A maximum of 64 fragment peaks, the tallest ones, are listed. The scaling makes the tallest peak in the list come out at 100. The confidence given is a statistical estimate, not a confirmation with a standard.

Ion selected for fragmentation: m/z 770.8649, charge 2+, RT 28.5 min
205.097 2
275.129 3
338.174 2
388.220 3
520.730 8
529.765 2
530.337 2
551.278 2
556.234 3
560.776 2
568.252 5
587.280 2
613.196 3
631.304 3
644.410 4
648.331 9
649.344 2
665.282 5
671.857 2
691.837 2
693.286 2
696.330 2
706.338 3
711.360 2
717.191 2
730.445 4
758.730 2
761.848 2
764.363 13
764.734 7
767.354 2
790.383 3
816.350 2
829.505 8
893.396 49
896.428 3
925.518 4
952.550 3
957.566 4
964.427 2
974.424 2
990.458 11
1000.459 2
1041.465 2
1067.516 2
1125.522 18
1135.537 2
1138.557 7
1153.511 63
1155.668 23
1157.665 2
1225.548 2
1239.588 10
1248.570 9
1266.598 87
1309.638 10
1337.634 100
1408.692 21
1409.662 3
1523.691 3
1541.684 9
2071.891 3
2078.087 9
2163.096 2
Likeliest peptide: SLHPDDVEPYLAAN 0.99
Elemental formula: C68H101N17O24 | Bonds covered: 8 of 13 | Protein: tyrosinase (PDIGIT_LOCUS11558, A0A9W4ULZ7) | Position in protein: 701-714 | Protein's organism: Periconia digitata | Cleavage: one end was not made by the enzyme
What each peak is: 388.220 [y4], 551.278 [y5], 568.252 [b10-H2O++], 631.304 [y6-NH3], 648.331 [y6], 665.282 [b6], 761.848 [p-H2O++], 764.363 [b7], 893.396 [b8], 990.458 [b9], 1125.522 [a10], 1153.511 [b10], 1248.570 [b11-H2O], 1266.598 [b11], 1309.638 [a12], 1337.634 [b12], 1408.692 [b13]

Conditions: The sample derives from Periconia digitata. Recorded for this sample: strain: Y3 (CNCM I-4278); material: mycelium. Proteolysis was carried out with trypsin. Run on timsTOF Pro.